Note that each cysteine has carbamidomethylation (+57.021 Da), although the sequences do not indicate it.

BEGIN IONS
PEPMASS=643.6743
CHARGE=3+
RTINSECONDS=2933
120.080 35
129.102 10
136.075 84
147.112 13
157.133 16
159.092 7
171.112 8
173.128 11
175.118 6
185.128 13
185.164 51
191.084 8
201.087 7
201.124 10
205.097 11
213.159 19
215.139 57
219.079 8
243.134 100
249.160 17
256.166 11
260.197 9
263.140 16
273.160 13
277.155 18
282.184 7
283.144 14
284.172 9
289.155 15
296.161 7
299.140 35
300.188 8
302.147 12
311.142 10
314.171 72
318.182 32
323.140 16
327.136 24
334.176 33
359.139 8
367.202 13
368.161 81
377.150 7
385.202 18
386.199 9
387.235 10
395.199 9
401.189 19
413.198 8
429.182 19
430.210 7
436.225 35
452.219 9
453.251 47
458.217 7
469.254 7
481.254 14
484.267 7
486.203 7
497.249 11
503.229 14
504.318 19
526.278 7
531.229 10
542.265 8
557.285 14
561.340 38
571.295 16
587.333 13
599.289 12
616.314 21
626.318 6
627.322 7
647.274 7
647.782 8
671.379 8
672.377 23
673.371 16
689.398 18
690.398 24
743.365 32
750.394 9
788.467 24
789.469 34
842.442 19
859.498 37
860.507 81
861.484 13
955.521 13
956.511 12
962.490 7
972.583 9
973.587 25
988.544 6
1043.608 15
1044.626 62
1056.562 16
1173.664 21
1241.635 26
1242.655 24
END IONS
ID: VLSMTGVGQTLVWCLHK [0.90]
Modified residues: only the fixed ones; Elemental formula: C86H141N23O23S2; Error: -0.1 ppm; From protein: GTP cyclohydrolase 1 feedback regulatory protein (Gchfr, P99025); Order taken from the database: V1-L2, M4-V7, G8-Q9, C14-L15
Annotation:
147.112,y1
284.172,y2
557.285,y4
743.365,y5
842.442,y6
955.521,y7
1056.562,y8
1241.635,y10
213.159,b2
300.188,b3
129.102,y1-H2O
282.184,b3-H2O
571.295,b6-H2O
185.164,a2
159.092,W immonium

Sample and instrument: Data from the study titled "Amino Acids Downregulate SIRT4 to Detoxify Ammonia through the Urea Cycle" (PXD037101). The biological source of the sample is Mus musculus. The study asks how amino acids regulate ammonia removal and shows that SIRT4 removes lysine carbamylation from ornithine transcarbamylase (OTC K307) to inactivate it. These two runs are carbamyl-lysine-enriched peptide analyses of mouse liver, used to screen for carbamylated proteins. Conditions of this sample: material: liver; extract: carbamyl-lysine peptide immunoenrichment. For digestion, trypsin was used. Spectra were acquired by HCD fragmentation; the instrument was Orbitrap Fusion Lumos.